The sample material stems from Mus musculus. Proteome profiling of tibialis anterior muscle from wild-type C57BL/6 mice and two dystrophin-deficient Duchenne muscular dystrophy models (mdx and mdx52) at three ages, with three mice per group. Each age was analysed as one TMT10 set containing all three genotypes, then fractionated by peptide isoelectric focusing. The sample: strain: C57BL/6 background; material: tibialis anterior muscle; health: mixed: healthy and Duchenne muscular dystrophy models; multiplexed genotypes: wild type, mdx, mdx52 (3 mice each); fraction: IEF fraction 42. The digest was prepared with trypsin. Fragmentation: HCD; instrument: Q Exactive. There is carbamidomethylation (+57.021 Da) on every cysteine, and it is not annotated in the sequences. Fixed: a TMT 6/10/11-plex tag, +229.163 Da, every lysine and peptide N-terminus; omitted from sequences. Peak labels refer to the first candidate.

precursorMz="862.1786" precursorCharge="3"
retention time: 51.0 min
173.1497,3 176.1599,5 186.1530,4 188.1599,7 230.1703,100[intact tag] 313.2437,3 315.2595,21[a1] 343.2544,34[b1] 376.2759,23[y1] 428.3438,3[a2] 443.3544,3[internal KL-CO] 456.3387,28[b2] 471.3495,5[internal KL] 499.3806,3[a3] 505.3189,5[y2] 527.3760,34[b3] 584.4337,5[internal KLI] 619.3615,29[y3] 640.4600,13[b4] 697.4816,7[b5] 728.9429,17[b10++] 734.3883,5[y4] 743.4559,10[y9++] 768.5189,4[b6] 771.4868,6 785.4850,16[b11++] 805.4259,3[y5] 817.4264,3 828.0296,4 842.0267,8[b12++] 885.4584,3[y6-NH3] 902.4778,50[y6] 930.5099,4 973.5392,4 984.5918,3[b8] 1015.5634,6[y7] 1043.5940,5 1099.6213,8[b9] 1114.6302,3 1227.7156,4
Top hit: ILAIGASEDKLIPADNEK - confident
Modifications: only the fixed ones
Chemical formula: C107[13C]12H201N24[15N]3O35
Error: +1.8 ppm
Share of listed intensity explained: 89%
Observed mass: 2583.514 Da
Order not fixed by the main ion series: S7-E8